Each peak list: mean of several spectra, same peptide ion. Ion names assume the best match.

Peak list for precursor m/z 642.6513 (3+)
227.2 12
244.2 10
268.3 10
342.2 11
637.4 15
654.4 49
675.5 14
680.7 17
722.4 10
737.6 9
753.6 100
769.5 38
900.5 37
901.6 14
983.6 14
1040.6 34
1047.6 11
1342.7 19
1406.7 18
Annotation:
mz,ion
654.4,y5
769.5,y6 +D
900.5,y7 +M
675.5,y11++
1406.7,y12 +G
753.6,y13++ +V
901.6,y7 isotope
Best candidate: PLPIVGNM(ox)GMMDQLTHR (0.60) / PLPIVGNMGM(ox)MDQLTHR (0.25) / other (0.15)

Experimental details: The sample analysed here came from Zea mays. Peptide fragmentation: HCD. Fragment m/z values are accurate only to about 0.5.